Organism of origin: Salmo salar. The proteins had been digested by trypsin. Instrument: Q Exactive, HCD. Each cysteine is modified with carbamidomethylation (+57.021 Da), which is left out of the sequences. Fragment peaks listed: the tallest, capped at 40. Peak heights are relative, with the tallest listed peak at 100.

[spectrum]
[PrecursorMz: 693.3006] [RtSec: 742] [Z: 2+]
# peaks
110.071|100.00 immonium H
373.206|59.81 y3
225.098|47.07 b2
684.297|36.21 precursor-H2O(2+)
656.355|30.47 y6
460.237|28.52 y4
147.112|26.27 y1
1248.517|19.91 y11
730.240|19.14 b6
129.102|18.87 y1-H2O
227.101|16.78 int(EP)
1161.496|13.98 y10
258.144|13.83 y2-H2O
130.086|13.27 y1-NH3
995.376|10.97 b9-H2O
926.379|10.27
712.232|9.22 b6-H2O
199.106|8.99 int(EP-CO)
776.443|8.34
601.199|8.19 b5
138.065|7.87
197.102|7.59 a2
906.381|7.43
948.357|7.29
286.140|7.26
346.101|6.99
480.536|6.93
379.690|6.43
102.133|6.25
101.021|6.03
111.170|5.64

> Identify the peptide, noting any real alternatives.
HSCN[Deamidated]TEPVSPEK (0.95)

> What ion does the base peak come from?
The peak at m/z 110.071 is assigned to immonium H, which represents the immonium ion of histidine.